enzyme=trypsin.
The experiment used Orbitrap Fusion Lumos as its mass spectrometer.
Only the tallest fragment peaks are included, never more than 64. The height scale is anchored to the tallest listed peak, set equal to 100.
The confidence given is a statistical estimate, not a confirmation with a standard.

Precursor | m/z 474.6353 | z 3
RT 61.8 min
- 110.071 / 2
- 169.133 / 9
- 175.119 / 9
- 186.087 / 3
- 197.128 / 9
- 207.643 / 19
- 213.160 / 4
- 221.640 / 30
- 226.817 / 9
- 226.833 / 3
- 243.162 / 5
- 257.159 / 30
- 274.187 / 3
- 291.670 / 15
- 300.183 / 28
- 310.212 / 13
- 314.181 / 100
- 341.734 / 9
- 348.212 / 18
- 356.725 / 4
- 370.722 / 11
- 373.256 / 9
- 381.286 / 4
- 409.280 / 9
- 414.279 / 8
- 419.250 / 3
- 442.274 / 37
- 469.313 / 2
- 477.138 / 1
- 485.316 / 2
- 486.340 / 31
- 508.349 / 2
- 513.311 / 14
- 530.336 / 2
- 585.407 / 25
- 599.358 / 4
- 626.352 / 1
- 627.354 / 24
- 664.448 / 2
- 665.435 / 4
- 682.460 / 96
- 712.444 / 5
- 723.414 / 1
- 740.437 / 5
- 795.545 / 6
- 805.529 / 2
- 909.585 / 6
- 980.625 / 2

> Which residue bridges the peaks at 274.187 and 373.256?
Spacing 99.069 -> valine (V), residue mass 99.068.

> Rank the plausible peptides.
1) [TMTpro]-HANLPVLVVR (99%)

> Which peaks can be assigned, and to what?
| m/z | ion |
|---|---|
| 110.07 | imm H |
| 169.13 | int. PV-CO |
| 175.12 | y1 |
| 186.09 | int. AN |
| 197.13 | int. PV |
| 213.16 | int. VL |
| 221.64 | b1++ |
| 257.16 | b2++ |
| 274.19 | y2 |
| 310.21 | int. LPV |
| 314.18 | b3++ |
| 341.73 | y6++ |
| 370.72 | b4++ |
| 373.26 | y3 |
| 409.28 | int. PVLV |
| 414.28 | a1 |
| 419.25 | b5++ |
| 442.27 | b1 |
| 469.31 | y4-NH3 |
| 485.32 | a2 |
| 486.34 | y4 |
| 508.35 | int. PVLVV |
| 513.31 | b2 |
| 585.41 | y5 |
| 599.36 | a3 |
| 627.35 | b3 |
| 665.44 | y6-NH3 |
| 682.46 | y6 |
| 712.44 | a4 |
| 723.41 | b4-NH3 |
| 740.44 | b4 |
| 795.55 | y7 |
| 909.59 | y8 |
| 980.63 | y9 |

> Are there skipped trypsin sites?
No site was missed.